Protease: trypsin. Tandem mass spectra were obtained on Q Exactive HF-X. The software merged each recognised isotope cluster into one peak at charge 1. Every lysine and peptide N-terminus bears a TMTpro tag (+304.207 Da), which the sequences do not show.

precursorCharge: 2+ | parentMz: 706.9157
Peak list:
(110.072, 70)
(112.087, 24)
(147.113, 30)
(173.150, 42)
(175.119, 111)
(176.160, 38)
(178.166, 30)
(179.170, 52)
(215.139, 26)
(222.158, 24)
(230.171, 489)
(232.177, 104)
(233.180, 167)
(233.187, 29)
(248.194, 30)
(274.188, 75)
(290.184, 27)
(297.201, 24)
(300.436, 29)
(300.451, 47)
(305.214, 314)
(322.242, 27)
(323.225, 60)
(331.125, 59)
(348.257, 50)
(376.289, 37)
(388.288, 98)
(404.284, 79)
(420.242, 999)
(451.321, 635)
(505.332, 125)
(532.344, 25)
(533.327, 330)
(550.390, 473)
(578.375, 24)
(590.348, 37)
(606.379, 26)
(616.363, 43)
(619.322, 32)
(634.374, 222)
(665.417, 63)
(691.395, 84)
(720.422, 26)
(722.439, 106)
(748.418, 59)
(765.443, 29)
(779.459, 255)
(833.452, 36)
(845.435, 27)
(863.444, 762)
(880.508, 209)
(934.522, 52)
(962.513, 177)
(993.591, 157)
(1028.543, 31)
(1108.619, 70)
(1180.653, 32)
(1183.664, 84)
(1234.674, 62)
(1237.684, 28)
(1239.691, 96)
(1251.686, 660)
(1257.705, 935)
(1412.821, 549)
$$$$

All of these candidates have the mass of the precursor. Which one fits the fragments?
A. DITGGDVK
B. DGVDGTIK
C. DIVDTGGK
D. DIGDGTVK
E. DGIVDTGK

It's A: DITGGDVK.

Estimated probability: 0.99
Fragment annotation: y1 = 451.32; y2 = 550.39; y3 = 665.42; y4 = 722.44; y5 = 779.46; y6 = 880.51; y7 = 993.59; b1 = 420.24; b2 = 533.33; b3 = 634.37; b4 = 691.40; b5 = 748.42; b6 = 863.44; b7 = 962.51; b3-H2O = 616.36; b6-H2O = 845.44; a2 = 505.33; a3 = 606.38; a5 = 720.42; a7 = 934.52; precursor = 1412.82; int. IT = 215.14; int. TGGD = 331.13; cleaved tag = 305.21